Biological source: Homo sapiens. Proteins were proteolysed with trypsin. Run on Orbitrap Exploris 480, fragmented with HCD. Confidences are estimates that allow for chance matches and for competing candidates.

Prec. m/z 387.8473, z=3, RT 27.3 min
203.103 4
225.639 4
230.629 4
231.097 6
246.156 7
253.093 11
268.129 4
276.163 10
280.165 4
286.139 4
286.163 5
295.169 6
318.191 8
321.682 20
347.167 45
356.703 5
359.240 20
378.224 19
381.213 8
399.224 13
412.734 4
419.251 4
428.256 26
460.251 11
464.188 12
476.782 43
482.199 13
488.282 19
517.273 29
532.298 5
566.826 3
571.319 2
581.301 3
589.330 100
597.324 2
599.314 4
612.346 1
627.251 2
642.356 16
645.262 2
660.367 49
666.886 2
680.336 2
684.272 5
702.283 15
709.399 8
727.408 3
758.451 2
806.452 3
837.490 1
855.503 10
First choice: DHAGTYGLGDR
Conf.: firm
Alternative assignments: none in contention
Modifications: none
Elemental formula: C48H72N16O18
Mass error: -0.8 ppm
Protein: Microtubule-associated protein tau (MAPT, P10636)
Location: 13-23
Protein's organism: Homo sapiens
Observed mass: 1160.520 Da
Residues the ladder does not order: D1-H2, A3-T5, G9-R11
Assigned peaks: 230.629 y4++; 253.093 b2+; 286.139 LGD internal; 347.167 y3+; 460.251 y4+; 464.188 b5-H2O+; 482.199 b5+; 517.273 y5+; 627.251 b6-H2O+; 645.262 b6+; 680.336 y6+; 684.272 b7-H2O+; 702.283 b7+